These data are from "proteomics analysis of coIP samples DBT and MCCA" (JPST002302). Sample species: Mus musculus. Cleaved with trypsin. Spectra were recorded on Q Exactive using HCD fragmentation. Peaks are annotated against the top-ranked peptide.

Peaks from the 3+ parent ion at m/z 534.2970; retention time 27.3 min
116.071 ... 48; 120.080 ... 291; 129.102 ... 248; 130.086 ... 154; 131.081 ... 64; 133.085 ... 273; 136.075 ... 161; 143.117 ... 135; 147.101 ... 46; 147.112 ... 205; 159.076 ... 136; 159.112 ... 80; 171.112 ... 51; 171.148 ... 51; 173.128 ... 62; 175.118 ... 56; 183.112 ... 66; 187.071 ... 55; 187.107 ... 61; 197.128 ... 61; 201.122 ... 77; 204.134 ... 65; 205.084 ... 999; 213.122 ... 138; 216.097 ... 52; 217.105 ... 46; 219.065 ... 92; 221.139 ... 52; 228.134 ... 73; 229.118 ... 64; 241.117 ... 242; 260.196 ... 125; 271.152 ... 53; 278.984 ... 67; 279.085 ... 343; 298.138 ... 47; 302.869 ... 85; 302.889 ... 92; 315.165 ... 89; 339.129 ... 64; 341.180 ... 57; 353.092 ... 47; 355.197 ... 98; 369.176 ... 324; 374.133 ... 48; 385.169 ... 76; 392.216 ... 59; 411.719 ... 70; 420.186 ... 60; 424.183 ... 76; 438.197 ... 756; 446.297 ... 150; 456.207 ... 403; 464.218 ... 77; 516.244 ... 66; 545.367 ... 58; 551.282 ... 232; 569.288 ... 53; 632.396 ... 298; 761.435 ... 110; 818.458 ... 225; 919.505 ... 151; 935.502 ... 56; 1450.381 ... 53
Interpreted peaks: 129.10 [y1-H2O], 130.09 [y1-NH3], 131.08 [int(TG-CO)], 147.11 [y1], 159.08 [int(TG)], 159.11 [int(SV-CO)], 173.13 [int(SI-CO)], 183.11 [int(SI-H2O)], 187.07 [int(GE)], 187.11 [int(SV)], 201.12 [int(SI)], 213.12 [a2], 216.10 [int(QS)], 241.12 [b2], 260.20 [y2], 341.18 [a3], 369.18 [b3], 438.20 [b4-H2O], 446.30 [y4], 456.21 [b4], 545.37 [y5], 551.28 [b5-H2O], 569.29 [b5], 632.40 [y6], 761.44 [y7], 818.46 [y8], 919.51 [y9]
Possible peptides:
* [Delta:H(2)C(2)]-VDQSILTGESVSVIK (0.90)
Mods: an acetaldehyde adduct on the N-terminus | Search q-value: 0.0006